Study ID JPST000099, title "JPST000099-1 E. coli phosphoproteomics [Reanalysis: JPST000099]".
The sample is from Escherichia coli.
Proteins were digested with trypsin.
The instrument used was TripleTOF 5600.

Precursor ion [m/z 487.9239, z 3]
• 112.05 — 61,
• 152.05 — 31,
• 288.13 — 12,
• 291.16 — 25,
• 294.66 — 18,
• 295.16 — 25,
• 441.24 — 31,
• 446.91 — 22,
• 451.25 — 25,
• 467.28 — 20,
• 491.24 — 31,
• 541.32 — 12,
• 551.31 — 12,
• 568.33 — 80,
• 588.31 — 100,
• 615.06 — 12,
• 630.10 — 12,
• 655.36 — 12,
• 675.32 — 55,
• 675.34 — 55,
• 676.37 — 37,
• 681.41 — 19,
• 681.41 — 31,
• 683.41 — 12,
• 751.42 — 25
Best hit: [Acetyl]-M[Oxidation]RLNTLSPAEGSK
Certainty: good, 90%
Other possibilities: -
PTMs: acetylation on the N-terminus and oxidation on M1 | Chemical formula: C60H104N18O22S | Calculated mass: 1460.7293 Da | Precursor mass error: +14.0 ppm | Bonds covered: 3 of 12 | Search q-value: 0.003 | Protein: Large ribosomal subunit protein uL15 (rplO, P66072) | Location: 1-13 | Neutral mass: 1460.750 Da | Residues the ladder does not order: M1-L6, S7-P8, A9-E10, G11-K13
Explained peaks: 291.16 = y3 | 491.24 = y5 | 675.32 = y7